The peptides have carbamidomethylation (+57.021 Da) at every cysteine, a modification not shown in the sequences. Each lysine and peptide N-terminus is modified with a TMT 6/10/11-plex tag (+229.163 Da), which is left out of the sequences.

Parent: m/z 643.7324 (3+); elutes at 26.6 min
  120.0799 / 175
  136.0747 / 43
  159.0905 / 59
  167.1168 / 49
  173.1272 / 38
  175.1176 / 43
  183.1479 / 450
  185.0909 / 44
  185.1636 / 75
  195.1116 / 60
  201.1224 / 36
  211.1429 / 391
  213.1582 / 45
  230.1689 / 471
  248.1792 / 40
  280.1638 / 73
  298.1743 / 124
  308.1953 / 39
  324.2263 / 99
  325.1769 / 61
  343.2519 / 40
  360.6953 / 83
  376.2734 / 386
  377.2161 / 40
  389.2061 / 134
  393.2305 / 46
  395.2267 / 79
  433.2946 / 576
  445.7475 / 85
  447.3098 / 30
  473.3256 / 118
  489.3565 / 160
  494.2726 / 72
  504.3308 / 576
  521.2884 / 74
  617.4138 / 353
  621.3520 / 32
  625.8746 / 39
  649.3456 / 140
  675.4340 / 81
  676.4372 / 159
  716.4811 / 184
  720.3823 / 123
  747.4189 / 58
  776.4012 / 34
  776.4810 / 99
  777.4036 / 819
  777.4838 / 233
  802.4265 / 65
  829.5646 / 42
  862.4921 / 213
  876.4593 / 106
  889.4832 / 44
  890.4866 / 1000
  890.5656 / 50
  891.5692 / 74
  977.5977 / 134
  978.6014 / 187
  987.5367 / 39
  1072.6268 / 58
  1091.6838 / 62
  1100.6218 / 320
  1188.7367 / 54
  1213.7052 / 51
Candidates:
#1 YQQAGLPLIVLAGK | 0.99
Molecular formula: C85[13C]8H155N19[15N]2O22
Theoretical neutral mass: 1928.1865 Da
Intensity explained: 68%
Measured neutral mass: 1928.175 Da
Residues the ladder does not order: none
Identified fragments: 136.0747 (immonium Y) | 183.1479 (internal LP-CO) | 185.1636 (internal IV-CO) | 211.1429 (internal LP) | 213.1582 (internal IV) | 230.1689 (intact tag) | 324.2263 (internal LPL) | 376.2734 (y1) | 393.2305 (b1) | 433.2946 (y2) | 504.3308 (y3) | 521.2884 (b2) | 617.4138 (y4) | 621.3520 (a3) | 649.3456 (b3) | 716.4811 (y5) | 720.3823 (b4) | 777.4036 (b5) | 829.5646 (y6) | 862.4921 (a6) | 890.4866 (b6) | 987.5367 (b7) | 1072.6268 (a8) | 1100.6218 (b8) | 1213.7052 (b9)

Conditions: Enzyme used for proteolysis: trypsin. Fragmented by HCD.